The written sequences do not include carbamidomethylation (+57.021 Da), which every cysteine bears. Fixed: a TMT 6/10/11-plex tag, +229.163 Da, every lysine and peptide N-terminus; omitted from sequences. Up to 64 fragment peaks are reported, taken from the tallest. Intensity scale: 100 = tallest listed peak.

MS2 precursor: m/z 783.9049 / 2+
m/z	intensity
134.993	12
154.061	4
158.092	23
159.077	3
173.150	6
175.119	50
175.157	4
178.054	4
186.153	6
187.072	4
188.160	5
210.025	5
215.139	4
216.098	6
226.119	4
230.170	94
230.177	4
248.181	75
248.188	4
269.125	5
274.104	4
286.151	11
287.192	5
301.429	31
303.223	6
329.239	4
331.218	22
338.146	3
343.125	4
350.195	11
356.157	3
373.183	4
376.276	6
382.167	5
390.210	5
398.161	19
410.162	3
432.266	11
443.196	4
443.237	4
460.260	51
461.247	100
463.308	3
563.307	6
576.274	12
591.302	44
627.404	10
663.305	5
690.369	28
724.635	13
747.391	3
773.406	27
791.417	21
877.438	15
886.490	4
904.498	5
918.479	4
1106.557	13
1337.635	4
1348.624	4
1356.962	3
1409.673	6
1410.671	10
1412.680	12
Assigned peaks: 175.119 (y1 +R), 390.210 (y3 +SQ), 461.247 (y4 +A), 576.274 (y5 +D), 663.305 (y6 +S), 877.438 (y8 +TI), 331.218 (b1 +T), 460.260 (b2 +E), 591.302 (b3 +M), 690.369 (b4 +V), 791.417 (b5 +T), 904.498 (b6 +I), 1106.557 (b8 +SD), 158.092 (y1-NH3), 286.151 (y2-NH3), 373.183 (y3-NH3), 443.237 (y4-H2O), 773.406 (b5-H2O), 886.490 (b6-H2O), 303.223 (a1), 432.266 (a2), 563.307 (a3), 159.077 (AS internal), 187.072 (DA internal), 215.139 (TI internal), 216.098 (SQ internal), 274.104 (SDA internal), 230.170 (tag ion)
Rank 1: TEMVTISDASQR, confident
Modifications: only the fixed ones; Calculated monoisotopic mass: 1565.7922 Da; Intensity explained: 65%; Bond coverage: 10 of 11; Protein: Band 4.1-like protein 2 (Epb41l2, O70318); Taxon: Mus musculus; Measured neutral mass: 1565.795 Da; Stretches of unproven order: S10-Q11

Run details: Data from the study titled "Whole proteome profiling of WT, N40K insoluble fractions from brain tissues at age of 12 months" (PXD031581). Organism: Mus musculus. The sample: run type: fraction series; material: hippocampus; time: 12 months of age; extract: RIPA-insoluble fraction (8 M urea, 2% SDS); tmt mix: wild type and N40K transgenic; fraction: 36. Digested with trypsin. The peptide ions were fragmented by HCD; the mass spectrometer was Q Exactive HF.